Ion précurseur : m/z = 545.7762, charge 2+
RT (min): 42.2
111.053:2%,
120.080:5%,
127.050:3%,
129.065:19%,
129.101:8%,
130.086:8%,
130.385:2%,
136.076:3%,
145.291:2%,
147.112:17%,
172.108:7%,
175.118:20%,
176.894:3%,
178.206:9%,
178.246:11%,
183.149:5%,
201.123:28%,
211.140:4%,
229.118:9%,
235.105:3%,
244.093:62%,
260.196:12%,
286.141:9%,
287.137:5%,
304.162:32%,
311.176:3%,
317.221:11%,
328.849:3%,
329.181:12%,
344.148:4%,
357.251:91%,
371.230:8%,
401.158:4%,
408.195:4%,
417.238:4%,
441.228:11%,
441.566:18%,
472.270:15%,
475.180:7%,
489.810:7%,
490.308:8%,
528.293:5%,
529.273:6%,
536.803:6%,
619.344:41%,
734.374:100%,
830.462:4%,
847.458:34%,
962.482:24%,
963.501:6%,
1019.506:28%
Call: AGDLDFDPLK, 0.99
Mods: none; Molecular formula: C49H75N11O17; Theoretical neutral mass: 1089.5342 Da; Error: +3.3 ppm; Matched intensity: 69%; Bond coverage: 9 of 9; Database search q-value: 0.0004; From protein: Uncharacterized protein (I4F81_008238, A0ACC3C6D4); Position in protein: 195-204; Neutral mass: 1089.538 Da
Matched peaks: 120.080 is imm F, 129.065 is b2, 129.101 is y1-H2O, 130.086 is y1-NH3, 147.112 is y1, 201.123 is internal DL-CO, 229.118 is internal DL, 244.093 is b3, 260.196 is y2, 286.141 is internal GDL, 357.251 is y3, 472.270 is y4, 475.180 is internal DFDP, 619.344 is y5, 734.374 is y6, 847.458 is y7, 962.482 is y8, 1019.506 is y9

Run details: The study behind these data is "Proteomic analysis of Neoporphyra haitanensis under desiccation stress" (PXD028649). The sample comes from Pyropia haitanensis. Conditions of this sample: material: thalli; treatment: desiccation to 5% relative water content. Digestion enzyme: trypsin. Fragmentation was carried out by HCD, with Orbitrap Fusion Lumos as the instrument.